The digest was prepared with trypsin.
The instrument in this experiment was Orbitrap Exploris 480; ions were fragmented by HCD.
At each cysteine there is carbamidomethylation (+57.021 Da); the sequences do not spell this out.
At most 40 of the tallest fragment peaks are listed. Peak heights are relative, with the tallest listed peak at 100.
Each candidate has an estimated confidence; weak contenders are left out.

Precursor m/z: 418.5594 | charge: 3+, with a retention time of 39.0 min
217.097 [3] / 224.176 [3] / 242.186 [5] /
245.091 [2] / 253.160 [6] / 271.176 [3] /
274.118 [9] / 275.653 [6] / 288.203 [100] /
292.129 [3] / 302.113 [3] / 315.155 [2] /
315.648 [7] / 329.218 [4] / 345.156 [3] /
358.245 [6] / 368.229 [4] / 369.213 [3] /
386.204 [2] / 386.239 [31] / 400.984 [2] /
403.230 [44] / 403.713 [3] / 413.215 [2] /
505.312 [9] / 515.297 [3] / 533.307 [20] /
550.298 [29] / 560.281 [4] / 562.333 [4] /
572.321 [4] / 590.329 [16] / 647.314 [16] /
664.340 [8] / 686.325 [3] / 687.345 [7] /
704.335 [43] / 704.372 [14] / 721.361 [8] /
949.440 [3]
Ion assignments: 288.20 (y2), 403.23 (y3), 550.30 (y4), 275.65 (y4 2+), 664.34 (y5), 721.36 (y6), 242.19 (b2), 329.22 (b3), 386.24 (b4), 533.31 (b5), 590.33 (b6), 704.37 (b7), 271.18 (y2-NH3), 386.20 (y3-NH3), 647.31 (y5-NH3), 704.34 (y6-NH3), 224.18 (b2-H2O), 368.23 (b4-H2O), 369.21 (b4-NH3), 515.30 (b5-H2O), 572.32 (b6-H2O), 687.35 (b7-NH3), 949.44 (b9-NH3), 358.25 (a4), 505.31 (a5), 562.33 (a6), 274.12 (internal SGF-H2O), 292.13 (internal SGF)
Peptide call: KLSGFGNFDLR - very strong
Calculated mass: 1252.6564 Da
Precursor mass error: -0.0 ppm
Matched intensity: 91%
Bonds covered: 8 of 10
Observed mass: 1252.656 Da
Termini: one end was not made by the enzyme
Residues the ladder does not order: K1-L2, L10-R11